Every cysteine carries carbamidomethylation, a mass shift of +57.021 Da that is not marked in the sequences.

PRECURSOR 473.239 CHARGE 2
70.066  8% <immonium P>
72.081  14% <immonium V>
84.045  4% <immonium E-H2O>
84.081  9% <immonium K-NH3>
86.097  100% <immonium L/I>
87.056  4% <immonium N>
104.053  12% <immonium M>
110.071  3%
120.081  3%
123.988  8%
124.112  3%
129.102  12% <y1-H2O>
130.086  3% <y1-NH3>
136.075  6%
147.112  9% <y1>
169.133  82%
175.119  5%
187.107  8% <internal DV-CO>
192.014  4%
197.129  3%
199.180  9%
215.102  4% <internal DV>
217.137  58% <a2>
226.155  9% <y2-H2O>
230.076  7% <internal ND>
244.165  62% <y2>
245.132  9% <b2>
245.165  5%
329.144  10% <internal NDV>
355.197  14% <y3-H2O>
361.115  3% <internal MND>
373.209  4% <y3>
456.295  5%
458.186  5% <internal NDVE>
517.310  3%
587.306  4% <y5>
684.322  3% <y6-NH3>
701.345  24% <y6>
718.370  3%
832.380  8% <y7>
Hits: {"LMNDVEPK": "99%"}
Mods: none | Formula: C40H68N10O14S | Theoretical neutral mass: 944.4637 Da | Bond coverage: 6 of 7 | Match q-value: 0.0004

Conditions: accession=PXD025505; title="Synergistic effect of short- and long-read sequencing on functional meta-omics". The sample: organism: human gut metagenome; material: feces; clinical group: healthy; extract: protein fraction from sequential DNA/RNA/protein extraction, in-gel tryptic digest. Protease for the digest: trypsin. The experiment used Q Exactive HF as its mass spectrometer.